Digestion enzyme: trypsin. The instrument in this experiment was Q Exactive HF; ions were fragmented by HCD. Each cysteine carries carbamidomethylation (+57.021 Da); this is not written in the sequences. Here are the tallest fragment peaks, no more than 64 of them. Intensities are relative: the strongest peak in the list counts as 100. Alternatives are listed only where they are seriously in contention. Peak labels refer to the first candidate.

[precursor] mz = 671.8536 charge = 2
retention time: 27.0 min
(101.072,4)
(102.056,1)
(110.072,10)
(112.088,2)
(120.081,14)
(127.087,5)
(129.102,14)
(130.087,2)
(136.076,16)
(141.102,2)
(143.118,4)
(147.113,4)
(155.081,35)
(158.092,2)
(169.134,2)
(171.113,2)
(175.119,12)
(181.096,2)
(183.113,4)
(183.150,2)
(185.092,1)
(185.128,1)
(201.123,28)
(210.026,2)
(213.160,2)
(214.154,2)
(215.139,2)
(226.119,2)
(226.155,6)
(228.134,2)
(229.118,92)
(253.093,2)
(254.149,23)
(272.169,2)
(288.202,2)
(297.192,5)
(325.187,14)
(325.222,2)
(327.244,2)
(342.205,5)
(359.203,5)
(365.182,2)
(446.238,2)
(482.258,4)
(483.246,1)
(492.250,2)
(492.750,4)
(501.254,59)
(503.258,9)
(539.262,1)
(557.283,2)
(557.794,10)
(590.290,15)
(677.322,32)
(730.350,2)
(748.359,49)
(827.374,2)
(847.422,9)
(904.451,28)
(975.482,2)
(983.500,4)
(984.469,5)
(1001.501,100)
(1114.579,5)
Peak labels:
| m/z | ion |
|---|---|
| 1001.501 | y11 |
| 229.118 | b2 |
| 501.254 | y11^2+ |
| 748.359 | y8 |
| 155.081 | internal PG |
| 677.322 | y7 |
| 201.123 | a2 |
| 904.451 | y10 |
| 254.149 | internal PGV |
| 590.290 | y6 |
| 325.187 | internal PGVA |
| 175.119 | y1 |
| 557.794 | y12^2+ |
| 847.422 | y9 |
| 503.258 | y5 |
| 342.205 | b3 |
| 127.087 | internal PG-CO |
| 1114.579 | y12 |
| 984.469 | y11-NH3 |
| 359.203 | y3 |
| 143.118 | internal VA-CO |
| 983.500 | y11-H2O |
| 492.250 | y11-H2O^2+ |
| 730.350 | y8-H2O |
| 158.092 | y1-NH3 |
| 446.238 | y4 |
| 171.113 | internal VA |
| 112.088 | Imm-R-NH3 |
| 228.134 | internal GVA |
| 185.092 | internal SP |
| 102.056 | Imm-E |
Shortlist:
  VEIPGVASSGSPSR - 99%
PTMs: none | Elemental formula: C56H95N17O21 | Share of listed intensity explained: 82% | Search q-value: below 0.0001 | Order not shown by the fragments: V1-E2, P12-S13